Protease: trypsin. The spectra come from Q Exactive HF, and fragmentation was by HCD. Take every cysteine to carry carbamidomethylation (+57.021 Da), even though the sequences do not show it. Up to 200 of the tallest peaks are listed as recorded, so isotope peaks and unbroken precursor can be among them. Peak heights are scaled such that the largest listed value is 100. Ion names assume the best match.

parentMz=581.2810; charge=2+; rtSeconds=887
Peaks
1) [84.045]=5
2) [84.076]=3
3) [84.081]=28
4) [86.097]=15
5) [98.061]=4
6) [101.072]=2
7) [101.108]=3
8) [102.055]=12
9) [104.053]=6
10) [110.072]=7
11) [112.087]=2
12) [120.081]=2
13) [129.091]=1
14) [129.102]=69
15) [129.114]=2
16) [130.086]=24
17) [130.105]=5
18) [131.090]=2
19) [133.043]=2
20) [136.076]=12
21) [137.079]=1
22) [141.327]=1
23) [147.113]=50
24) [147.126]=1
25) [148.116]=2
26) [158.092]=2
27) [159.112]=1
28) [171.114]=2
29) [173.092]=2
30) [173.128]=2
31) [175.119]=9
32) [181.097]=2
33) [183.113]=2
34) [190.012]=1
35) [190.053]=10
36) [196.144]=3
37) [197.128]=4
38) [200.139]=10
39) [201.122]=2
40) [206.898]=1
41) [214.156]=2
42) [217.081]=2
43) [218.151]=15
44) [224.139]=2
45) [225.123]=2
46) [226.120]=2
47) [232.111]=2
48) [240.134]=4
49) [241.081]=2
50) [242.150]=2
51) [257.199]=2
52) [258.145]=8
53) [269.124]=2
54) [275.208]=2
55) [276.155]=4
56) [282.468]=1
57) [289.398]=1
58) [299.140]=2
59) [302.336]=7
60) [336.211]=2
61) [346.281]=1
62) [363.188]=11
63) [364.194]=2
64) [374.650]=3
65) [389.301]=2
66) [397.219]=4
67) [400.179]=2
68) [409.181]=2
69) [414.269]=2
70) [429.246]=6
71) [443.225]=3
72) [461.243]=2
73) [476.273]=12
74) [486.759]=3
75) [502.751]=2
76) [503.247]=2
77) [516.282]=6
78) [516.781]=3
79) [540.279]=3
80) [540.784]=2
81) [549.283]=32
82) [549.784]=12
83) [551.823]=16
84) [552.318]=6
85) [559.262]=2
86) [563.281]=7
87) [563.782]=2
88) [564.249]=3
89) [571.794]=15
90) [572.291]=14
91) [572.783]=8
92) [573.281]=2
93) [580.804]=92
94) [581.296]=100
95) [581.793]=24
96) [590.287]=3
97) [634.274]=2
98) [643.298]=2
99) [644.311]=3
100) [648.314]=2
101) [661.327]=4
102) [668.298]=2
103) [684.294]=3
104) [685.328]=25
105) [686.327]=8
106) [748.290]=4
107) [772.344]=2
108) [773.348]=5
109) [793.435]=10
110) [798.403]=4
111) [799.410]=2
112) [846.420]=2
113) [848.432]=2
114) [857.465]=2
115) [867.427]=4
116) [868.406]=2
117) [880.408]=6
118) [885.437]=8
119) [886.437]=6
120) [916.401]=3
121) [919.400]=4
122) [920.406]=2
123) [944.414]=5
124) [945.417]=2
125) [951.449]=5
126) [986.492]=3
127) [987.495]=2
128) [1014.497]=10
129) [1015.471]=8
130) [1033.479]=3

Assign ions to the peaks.
147.113 -> y1 +K; 218.151 -> y2 +A; 414.269 -> y4 +PV; 336.211 -> y6^2 +RT; 429.246 -> y8^2 +AD; 486.759 -> y9^2 +D; 190.053 -> b1 +[+42.0106]-M[+15.9949]; 748.290 -> b6; 374.650 -> b6^2; 944.414 -> b8 +PV; 129.102 -> y1-18; 130.086 -> y1-17; 200.139 -> y2-18; 201.122 -> y2-17; 241.081 -> b2-64; 684.294 -> b6-64; 951.449 -> b9-64; 549.283 -> parent-64^2; 84.081 -> immonium K-17; 101.108 -> immonium K; 104.053 -> immonium M; 112.087 -> immonium R-17; 129.114 -> immonium R; 130.105 -> y1-18 M+1; 131.090 -> y1-17 M+1; 148.116 -> y1 M+1; 549.784 -> parent-64^2 M+1; 945.417 -> b8 M+1

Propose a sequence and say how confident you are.
[+42.0106]-M[+15.9949]DADRTPVAK, probability 0.98
Looks chimeric with: ERLNGDISEK/2 at m/z 580.80, with 276.155 -> y2; 363.188 -> y3; 476.273 -> y4; 685.328 -> b6; 885.437 -> b8